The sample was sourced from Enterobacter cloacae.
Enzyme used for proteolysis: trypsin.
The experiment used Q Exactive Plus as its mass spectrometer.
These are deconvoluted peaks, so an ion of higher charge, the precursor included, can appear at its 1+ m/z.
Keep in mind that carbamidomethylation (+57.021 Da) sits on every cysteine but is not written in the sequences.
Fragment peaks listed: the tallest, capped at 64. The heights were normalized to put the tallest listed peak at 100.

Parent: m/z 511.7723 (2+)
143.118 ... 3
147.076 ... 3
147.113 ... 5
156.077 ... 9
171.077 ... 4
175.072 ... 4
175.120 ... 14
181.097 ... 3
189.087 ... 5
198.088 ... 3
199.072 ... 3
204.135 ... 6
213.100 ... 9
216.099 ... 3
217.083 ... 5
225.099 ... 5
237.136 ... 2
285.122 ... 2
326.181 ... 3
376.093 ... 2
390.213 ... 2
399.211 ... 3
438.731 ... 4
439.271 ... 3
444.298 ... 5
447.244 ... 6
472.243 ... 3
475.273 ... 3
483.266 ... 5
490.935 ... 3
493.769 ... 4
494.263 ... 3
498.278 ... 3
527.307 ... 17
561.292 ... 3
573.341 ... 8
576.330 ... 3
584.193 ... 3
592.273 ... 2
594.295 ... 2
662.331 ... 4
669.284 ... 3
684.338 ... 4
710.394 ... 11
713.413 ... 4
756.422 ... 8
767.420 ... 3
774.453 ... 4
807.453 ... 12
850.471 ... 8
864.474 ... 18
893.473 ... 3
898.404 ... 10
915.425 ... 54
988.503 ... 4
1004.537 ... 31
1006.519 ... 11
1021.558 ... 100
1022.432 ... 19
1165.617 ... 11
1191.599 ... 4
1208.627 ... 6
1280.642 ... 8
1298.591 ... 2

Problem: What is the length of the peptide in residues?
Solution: The peptide has 10 residues.

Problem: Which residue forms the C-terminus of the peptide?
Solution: Arginine, R.

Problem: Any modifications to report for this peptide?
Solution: No modification to report.

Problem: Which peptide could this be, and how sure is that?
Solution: {"GTGPHEGLVR": "99%"}

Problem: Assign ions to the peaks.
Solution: {"y1": 175.12, "b3-H2O": 198.09, "b3": 216.10, "y4": 444.30, "y9++": 483.27, "y5": 573.34, "y6": 710.39, "y7": 807.45, "y8": 864.47}